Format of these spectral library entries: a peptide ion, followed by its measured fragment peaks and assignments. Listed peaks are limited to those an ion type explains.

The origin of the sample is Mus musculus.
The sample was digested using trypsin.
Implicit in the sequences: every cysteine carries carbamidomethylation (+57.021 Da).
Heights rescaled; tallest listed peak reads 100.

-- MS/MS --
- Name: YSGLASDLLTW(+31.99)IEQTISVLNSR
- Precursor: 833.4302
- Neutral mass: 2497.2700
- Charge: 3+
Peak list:
101.071; I=6 "imm. Q" / 102.055; I=4 "imm. E" / 136.075; I=18 "imm. Y" / 175.118; I=7 "y1" / 223.107; I=7 "a2" /
243.133; I=4 "IE internal" / 251.101; I=7 "b2" / 258.144; I=7 "SGL internal" / 262.150; I=7 "y2" / 284.159; I=3 "TIS-H2O internal" /
290.113; I=13 "b3-H2O" / 302.169; I=7 "TIS internal" / 308.125; I=9 "b3" / 316.151; I=3 "SDL internal" / 320.125; I=14 "TW(+31.99) internal" /
329.180; I=8 "SGLA internal" / 376.192; I=20 "y3" / 393.212; I=13 "a4" / 415.194; I=4 "LTW(+31.99)-H2O internal" / 421.208; I=4 "b4" /
433.207; I=10 "LTW(+31.99) internal" / 464.250; I=5 "a5" / 489.276; I=27 "y4" / 492.244; I=6 "b5" / 500.283; I=8 "y9-H2O++" /
546.292; I=4 "LLTW(+31.99) internal" / 562.250; I=5 "TW(+31.99)IE internal" / 579.278; I=3 "b6" / 588.344; I=22 "y5" / 675.377; I=100 "y6" /
694.297; I=6 "b7" / 788.461; I=43 "y7" / 807.381; I=10 "b8" / 889.509; I=41 "y8" / 902.459; I=6 "b9-H2O" /
920.469; I=9 "b9" / 999.548; I=7 "y9-H2O" / 1000.541; I=8 "y9-NH3" / 1003.503; I=7 "b10-H2O" / 1017.568; I=26 "y9" /
1021.520; I=4 "b10" / 1128.602; I=10 "y10-H2O" / 1129.585; I=7 "y10-NH3" / 1146.607; I=21 "y10" / 1221.582; I=5 "b11-H2O" /
1239.587; I=7 "b11" / 1259.689; I=5 "y11" / 1481.695; I=3 "b13" / 1578.798; I=4 "y13"
Probability: 90%

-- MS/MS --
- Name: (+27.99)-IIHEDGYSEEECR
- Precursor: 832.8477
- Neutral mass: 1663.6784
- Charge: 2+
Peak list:
102.055; I=2 "imm. E" / 110.072; I=100 "imm. H" / 133.042; I=3 "imm. C(cam)" / 136.075; I=3 "imm. Y" / 158.092; I=3 "y1-NH3" /
175.119; I=9 "y1" / 237.159; I=2 "b2-H2O" / 239.113; I=6 "HE-CO internal" / 249.097; I=5 "HE-H2O internal" / 251.150; I=3 "IH internal" /
267.108; I=13 "HE internal" / 318.122; I=4 "y2-NH3" / 335.149; I=17 "y2" / 364.123; I=4 "HED-H2O internal" / 364.234; I=8 "a3" /
380.192; I=2 "IHE internal" / 382.136; I=8 "HED internal" / 392.228; I=32 "b3" / 447.167; I=3 "y3-NH3" / 464.191; I=8 "y3" /
493.276; I=3 "a4" / 521.272; I=14 "b4" / 593.227; I=8 "y4" / 636.300; I=11 "b5" / 693.318; I=7 "b6" /
696.758; I=5 "y11-H2O++" / 705.764; I=43 "y11++" / 722.274; I=4 "y5" / 762.306; I=3 "y12++" / 809.306; I=17 "y6" /
823.846; I=9 "prec-H2O++" / 828.388; I=4 "a7" / 856.380; I=4 "b7" / 972.360; I=7 "y7" / 1011.376; I=2 "y8-H2O" /
1029.396; I=37 "y8" / 1054.435; I=2 "b9-H2O" / 1126.411; I=2 "y9-H2O" / 1144.421; I=43 "y9" / 1255.458; I=7 "y10-H2O" /
1256.441; I=3 "y10-NH3" / 1273.463; I=41 "y10" / 1330.545; I=2 "b11" / 1331.547; I=2 "b11 isotope" / 1410.513; I=11 "y11"
Probability: 90%